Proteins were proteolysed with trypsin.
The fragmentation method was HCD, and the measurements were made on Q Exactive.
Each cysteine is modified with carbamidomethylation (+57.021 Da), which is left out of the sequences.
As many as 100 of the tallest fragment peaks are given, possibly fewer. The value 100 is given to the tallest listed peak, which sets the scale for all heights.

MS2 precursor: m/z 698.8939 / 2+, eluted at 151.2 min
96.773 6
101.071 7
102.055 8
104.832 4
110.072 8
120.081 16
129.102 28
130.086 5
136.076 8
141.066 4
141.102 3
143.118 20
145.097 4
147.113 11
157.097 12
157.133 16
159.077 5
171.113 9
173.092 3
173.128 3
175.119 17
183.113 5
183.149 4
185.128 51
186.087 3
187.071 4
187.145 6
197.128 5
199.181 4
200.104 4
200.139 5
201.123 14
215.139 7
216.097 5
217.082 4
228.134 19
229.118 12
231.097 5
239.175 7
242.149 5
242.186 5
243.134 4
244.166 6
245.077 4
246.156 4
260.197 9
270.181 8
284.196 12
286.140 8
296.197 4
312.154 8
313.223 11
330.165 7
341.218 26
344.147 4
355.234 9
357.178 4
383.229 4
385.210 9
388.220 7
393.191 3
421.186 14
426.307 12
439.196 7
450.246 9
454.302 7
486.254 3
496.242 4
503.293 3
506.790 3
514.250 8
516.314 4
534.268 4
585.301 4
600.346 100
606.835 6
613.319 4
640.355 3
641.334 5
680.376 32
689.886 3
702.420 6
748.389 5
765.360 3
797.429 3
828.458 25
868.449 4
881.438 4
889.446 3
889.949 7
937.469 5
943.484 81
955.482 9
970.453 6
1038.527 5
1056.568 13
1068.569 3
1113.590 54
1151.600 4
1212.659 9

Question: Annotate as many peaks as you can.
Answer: 175.119 y1 +R; 246.156 y2 +A; 503.293 y5 +SGL; 600.346 y6 +P; 828.458 y8 +EV; 943.484 y9 +N(+0.98); 1056.568 y10 +I; 1113.590 y11 +G; 1212.659 y12 +V; 606.835 y12++; 185.128 b2 +LA; 284.196 b3 +V; 341.218 b4 +G; 454.302 b5 +I; 157.133 a2; 313.223 a4; 426.307 a5; 689.886 parent-H2O++; 129.102 int. VG-CO; 143.118 int. AV-CO; 157.097 int. VG; 171.113 int. AV; 197.128 int. VP; 201.123 int. IN(+0.98)-CO; 217.082 int. N(+0.98)E-CO; 228.134 int. AVG; 229.118 int. IN(+0.98); 242.149 int. GLA; 245.077 int. N(+0.98)E; 270.181 int. VGI; 286.140 int. GIN(+0.98); 344.147 int. N(+0.98)EV; 385.210 int. VGIN(+0.98); 102.055 immonium E

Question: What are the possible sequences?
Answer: LAVGIN(+0.98)EVPSGLAR
Assignment confidence: 0.99

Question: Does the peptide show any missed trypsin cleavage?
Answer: No.

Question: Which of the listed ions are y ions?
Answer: y1, y2, y5, y6, y8, y9, y10, y11 and y12.

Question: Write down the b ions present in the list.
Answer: b2, b3, b4 and b5.